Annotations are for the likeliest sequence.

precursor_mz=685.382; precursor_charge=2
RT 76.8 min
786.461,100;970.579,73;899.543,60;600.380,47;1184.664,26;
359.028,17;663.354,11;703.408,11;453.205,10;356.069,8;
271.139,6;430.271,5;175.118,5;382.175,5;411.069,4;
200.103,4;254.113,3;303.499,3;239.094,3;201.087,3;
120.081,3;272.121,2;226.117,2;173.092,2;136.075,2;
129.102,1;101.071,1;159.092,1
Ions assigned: 101.071 -> immonium Q, 159.092 -> immonium W, 173.092 -> a2, 175.118 -> y1, 200.103 -> internal AQ, 201.087 -> b2, 254.113 -> b3-H2O, 271.139 -> internal AAQ, 272.121 -> b3, 382.175 -> b4-H2O, 430.271 -> y4, 453.205 -> b5-H2O, 600.380 -> y6, 786.461 -> y7, 899.543 -> y8, 970.579 -> y9
Peptide: EAAQALWGLAALR [99%]
Formula: C62H100N18O17 | Bonds covered: 8 of 12 | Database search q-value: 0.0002 | Protein: Uncharacterized protein (CHLRE_09g415550v5, A8J4Z4) | Protein's organism: Chlamydomonas reinhardtii

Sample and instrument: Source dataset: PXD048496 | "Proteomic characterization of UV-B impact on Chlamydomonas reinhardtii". Source species: Chlamydomonas reinhardtii. Sample details: material: cells, membrane-enriched pellet; treatment: UV-B; time: 16 h; medium: High Salt Medium. Digestion: trypsin. Data acquired on Q Exactive HF.